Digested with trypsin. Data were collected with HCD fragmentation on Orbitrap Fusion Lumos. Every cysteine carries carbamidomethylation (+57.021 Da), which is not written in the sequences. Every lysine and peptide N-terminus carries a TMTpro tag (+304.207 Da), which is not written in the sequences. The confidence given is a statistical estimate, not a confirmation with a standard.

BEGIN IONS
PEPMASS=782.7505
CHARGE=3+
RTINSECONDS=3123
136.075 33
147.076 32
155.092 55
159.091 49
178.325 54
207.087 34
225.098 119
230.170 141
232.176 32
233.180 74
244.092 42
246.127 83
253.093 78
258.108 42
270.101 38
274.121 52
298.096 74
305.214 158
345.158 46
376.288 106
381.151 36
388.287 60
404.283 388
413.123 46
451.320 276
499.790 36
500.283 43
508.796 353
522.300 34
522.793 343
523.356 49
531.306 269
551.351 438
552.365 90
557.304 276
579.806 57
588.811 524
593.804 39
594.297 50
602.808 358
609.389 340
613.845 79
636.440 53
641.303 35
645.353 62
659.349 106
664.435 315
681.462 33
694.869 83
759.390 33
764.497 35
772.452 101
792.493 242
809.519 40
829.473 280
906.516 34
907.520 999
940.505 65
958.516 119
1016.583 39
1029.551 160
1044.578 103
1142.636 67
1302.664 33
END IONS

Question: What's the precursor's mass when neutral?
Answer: With 1.00728 as the proton mass, (m/z − 1.00728) × 3 = 2345.230 Da.

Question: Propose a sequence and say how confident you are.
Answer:
1. VFLQDHCLAEGYGTK	0.99

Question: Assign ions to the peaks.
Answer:
451.320 y1
552.365 y2
609.389 y3
772.452 y4
829.473 y5
958.516 y6
1029.551 y7
1142.636 y8
1302.664 y9
404.283 b1
551.351 b2
664.435 b3
792.493 b4
907.520 b5
1044.578 b6
522.793 b6(2+)
602.808 b7(2+)
659.349 b8(2+)
694.869 b9(2+)
759.390 b10(2+)
940.505 y6-H2O
593.804 b7-H2O(2+)
594.297 b7-NH3(2+)
376.288 a1
523.356 a2
636.440 a3
764.497 a4
1016.583 a6
225.098 DH-CO internal
244.092 QD internal
246.127 CL-CO internal
253.093 DH internal
258.108 AEG internal
270.101 HC-CO internal
274.121 CL internal
298.096 HC internal
345.158 CLA internal
381.151 QDH internal
413.123 DHC internal
136.075 Imm-Y
305.214 cleaved tag